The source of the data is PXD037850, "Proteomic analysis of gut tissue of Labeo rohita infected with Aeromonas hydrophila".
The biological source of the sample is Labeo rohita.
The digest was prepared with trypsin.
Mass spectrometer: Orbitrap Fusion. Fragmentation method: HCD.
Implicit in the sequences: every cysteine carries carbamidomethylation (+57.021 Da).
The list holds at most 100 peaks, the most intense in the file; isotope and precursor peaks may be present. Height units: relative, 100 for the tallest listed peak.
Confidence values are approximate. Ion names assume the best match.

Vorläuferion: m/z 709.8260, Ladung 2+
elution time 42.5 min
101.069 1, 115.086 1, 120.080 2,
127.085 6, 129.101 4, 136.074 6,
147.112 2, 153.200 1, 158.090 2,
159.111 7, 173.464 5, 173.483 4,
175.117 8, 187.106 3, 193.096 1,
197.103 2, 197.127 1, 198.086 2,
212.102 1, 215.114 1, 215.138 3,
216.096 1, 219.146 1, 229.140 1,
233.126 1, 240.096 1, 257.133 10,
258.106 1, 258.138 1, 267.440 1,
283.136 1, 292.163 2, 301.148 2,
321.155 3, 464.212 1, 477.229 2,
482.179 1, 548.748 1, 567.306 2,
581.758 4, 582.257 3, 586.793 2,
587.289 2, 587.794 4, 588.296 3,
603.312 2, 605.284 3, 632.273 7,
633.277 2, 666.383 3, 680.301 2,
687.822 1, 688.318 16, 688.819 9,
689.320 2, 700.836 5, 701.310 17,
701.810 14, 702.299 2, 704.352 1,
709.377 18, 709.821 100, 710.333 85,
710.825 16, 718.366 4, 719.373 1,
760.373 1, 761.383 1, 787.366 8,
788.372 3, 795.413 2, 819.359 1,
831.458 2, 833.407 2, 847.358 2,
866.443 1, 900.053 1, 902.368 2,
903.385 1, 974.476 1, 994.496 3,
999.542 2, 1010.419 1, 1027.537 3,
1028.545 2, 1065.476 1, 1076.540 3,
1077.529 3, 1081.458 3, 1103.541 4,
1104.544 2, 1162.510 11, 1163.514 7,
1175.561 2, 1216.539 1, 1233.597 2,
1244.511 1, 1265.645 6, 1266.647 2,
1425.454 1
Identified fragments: 175.12 -> y1; 787.37 -> y6; 1162.51 -> y9; 581.76 -> y9^2; 257.13 -> b2; 632.27 -> b5; 847.36 -> b7; 1010.42 -> b8; 1081.46 -> b9; 1244.51 -> b10; 158.09 -> y1-NH3; 321.16 -> y2-NH3; 229.14 -> a2; 701.31 -> parent-NH3^2; 709.82 -> parent^2; 136.07 -> imm Y; 258.14 -> b2 isotope; 582.26 -> y9^2 isotope; 633.28 -> b5 isotope; 701.81 -> parent-NH3^2 isotope; 788.37 -> y6 isotope; 1163.51 -> y9 isotope
Rank 1: (+43.01)-GRPYDNTYAYR
How sure: 0.55